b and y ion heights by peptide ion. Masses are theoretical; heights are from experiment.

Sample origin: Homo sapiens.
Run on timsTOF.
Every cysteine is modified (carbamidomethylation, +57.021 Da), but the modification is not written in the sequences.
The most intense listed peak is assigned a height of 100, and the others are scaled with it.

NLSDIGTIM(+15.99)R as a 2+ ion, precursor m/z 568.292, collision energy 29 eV
228.134 [14] "b2"
322.154 [26] "y2"
430.193 [25] "b4"
536.286 [27] "y4"
543.277 [47] "b5"
593.308 [37] "y5"
706.392 [12] "y6"
821.419 [76] "y7"
908.451 [100] "y8"
1021.535 [22] "y9"

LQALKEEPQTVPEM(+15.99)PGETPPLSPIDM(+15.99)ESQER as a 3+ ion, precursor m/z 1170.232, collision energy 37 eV
604.267 [54] "y10++"
619.343 [74] "b11++"
757.861 [75] "y13++"
795.330 [50] "y6"
949.944 [99] "y17++"
1037.563 [52] "b9"
1136.509 [24] "y20++"
1138.610 [59] "b10"
1151.585 [100] "b21++"
1236.567 [63] "y22++"
1237.679 [9] "b11"
1349.123 [63] "y24++"
1514.716 [63] "y13"
1615.763 [41] "y14"

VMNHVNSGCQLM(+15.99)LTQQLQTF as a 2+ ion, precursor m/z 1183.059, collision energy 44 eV
395.193 [65] "y3"
482.218 [53] "b4"
508.277 [58] "y4"
581.286 [47] "b5"
636.335 [100] "y5"
695.329 [54] "b6"
764.394 [49] "y6"
782.361 [68] "b7"
865.441 [72] "y7"
978.525 [52] "y8"
999.414 [9] "b9"
1125.561 [48] "y9"
1238.645 [41] "y10"

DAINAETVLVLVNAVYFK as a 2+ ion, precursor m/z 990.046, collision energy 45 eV
294.181 [32] "y2"
457.245 [20] "y3"
485.235 [48] "b5"
556.313 [34] "y4"
614.278 [30] "b6"
627.350 [23] "y5"
715.326 [23] "b7"
741.393 [34] "y6"
814.394 [29] "b8"
840.461 [100] "y7"
927.478 [29] "b9"
953.545 [21] "y8"
1026.547 [33] "b10"
1052.614 [36] "y9"
1165.698 [25] "y10"
1264.766 [5] "y11"
1365.814 [33] "y12"
1494.857 [20] "y13"

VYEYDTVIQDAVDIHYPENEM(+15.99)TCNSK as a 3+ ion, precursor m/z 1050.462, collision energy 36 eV
392.182 [72] "b3"
555.245 [21] "b4"
613.245 [82] "y10++"
670.272 [38] "b5"
756.302 [58] "y6"
763.306 [93] "y12++"
771.320 [37] "b6"
819.848 [54] "y13++"
870.388 [100] "b7"
877.361 [61] "y14++"
962.952 [43] "b16++"
983.472 [55] "b8"
1083.957 [36] "y18++"
1111.531 [27] "b9"
1140.499 [56] "y19++"
1190.033 [72] "y20++"
1225.482 [55] "y10"
1240.557 [8] "y21++"
1271.060 [78] "b21++"
1297.595 [41] "b11"
1298.071 [30] "y22++"
1379.602 [72] "y23++"
1444.124 [79] "y24++"

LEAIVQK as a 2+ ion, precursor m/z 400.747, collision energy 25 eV
243.134 [23] "b2"
275.171 [23] "y2"
314.171 [18] "b3"
374.240 [17] "y3"
427.255 [22] "b4"
487.324 [44] "y4"
558.361 [100] "y5"
687.404 [51] "y6"

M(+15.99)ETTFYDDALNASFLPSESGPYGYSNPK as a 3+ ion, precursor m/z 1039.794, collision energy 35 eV
244.166 [6] "y2"
277.085 [5] "b2"
358.208 [12] "y3"
378.133 [11] "b3"
445.241 [15] "y4"
463.224 [15] "y8++"
479.181 [7] "b4"
491.735 [8] "y9++"
535.251 [13] "y10++"
599.772 [11] "y11++"
608.304 [11] "y5"
626.249 [6] "b5"
665.325 [20] "y6"
691.815 [100] "y13++"
748.357 [49] "y14++"
789.312 [18] "b6"
821.891 [12] "y15++"
828.389 [6] "y7"
865.407 [10] "y16++"
900.926 [15] "y17++"
904.339 [16] "b7"
925.441 [35] "y8"
957.947 [22] "y18++"
982.463 [26] "y9"
1014.489 [10] "y19++"
1019.366 [13] "b8"
1050.008 [6] "y20++"
1069.495 [9] "y10"
1090.403 [13] "b9"
1165.035 [8] "y22++"
1198.537 [3] "y11"
1203.487 [12] "b10"
1246.566 [5] "y23++"
1285.570 [8] "y12"
1317.530 [7] "b11"
1320.100 [11] "y24++"
1370.624 [8] "y25++"
1382.622 [60] "y13"
1388.568 [7] "b12"
1475.599 [4] "b13"
1495.706 [9] "y14"
1622.668 [7] "b14"

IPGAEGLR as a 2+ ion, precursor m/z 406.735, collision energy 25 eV
345.224 [15] "y3"
468.245 [21] "b5"
474.267 [17] "y4"
545.304 [11] "y5"
602.326 [38] "y6"
699.378 [100] "y7"